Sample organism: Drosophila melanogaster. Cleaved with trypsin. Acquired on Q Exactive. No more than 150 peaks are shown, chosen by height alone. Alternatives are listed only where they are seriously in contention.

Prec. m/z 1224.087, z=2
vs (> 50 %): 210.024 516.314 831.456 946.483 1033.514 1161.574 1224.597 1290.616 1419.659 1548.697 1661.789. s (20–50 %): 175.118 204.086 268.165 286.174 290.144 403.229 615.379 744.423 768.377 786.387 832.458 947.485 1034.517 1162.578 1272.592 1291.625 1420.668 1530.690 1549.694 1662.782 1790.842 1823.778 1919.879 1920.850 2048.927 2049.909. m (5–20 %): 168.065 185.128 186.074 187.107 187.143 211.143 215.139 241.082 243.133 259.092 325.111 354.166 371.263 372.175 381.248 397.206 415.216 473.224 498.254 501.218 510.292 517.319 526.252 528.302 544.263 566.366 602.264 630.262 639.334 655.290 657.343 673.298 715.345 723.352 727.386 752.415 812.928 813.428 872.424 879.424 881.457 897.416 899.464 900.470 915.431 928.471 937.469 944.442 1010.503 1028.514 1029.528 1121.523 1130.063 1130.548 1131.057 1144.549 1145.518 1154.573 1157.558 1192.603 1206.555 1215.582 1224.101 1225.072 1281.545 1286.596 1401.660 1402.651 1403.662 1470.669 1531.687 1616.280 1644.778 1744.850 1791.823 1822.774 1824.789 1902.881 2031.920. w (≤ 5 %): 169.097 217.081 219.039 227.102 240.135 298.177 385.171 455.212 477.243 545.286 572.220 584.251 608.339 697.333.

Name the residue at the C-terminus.
Arginine (R).

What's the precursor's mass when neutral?
Neutral mass: 2446.159 Da; formula: (m/z − 1.00728) × 2.

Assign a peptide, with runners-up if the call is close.
IATLEEELEEEQSN(deam)SEVLLDR, probability 99%

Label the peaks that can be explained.
175.118 (y1), 185.128 (b2), 187.143 (int. TL-CO), 215.139 (int. TL), 217.081 (int. SE), 241.082 (int. EE-H2O), 243.133 (int. LE), 259.092 (int. EE), 268.165 (b3-H2O), 286.174 (b3), 290.144 (y2), 354.166 (int. LEE-H2O), 372.175 (int. LEE), 381.248 (b4-H2O), 403.229 (y3), 415.216 (int. ATLE), 473.224 (int. TLEE), 501.218 (int. LEEE), 510.292 (b5-H2O), 516.314 (y4), 517.319 (y4 iso1), 528.302 (b5), 615.379 (y5), 639.334 (b6-H2O), 657.343 (b6), 744.423 (y6), 768.377 (b7-H2O), 786.387 (b7), 831.456 (y7), 832.458 (y7 iso1), 881.457 (b8-H2O), 899.464 (b8), 900.470 (b8 iso1), 928.471 (y8-H2O), 946.483 (y8), 947.485 (y8 iso1), 1010.503 (b9-H2O), 1028.514 (b9), 1033.514 (y9), 1034.517 (y9 iso1), 1144.549 (y10-NH3), 1157.558 (b10), 1161.574 (y10), 1162.578 (y10 iso1), 1215.582 (precursor-NH3++), 1272.592 (y11-H2O), 1286.596 (b11), 1290.616 (y11), 1291.625 (y11 iso1), 1401.660 (y12-H2O), 1419.659 (y12), 1420.668 (y12 iso1), 1530.690 (y13-H2O), 1531.687 (y13-H2O iso1), 1548.697 (y13), 1549.694 (y13 iso1), 1644.778 (y14-NH3), 1661.789 (y14), 1662.782 (y14 iso1), 1790.842 (y15), 1919.879 (y16), 2048.927 (y17)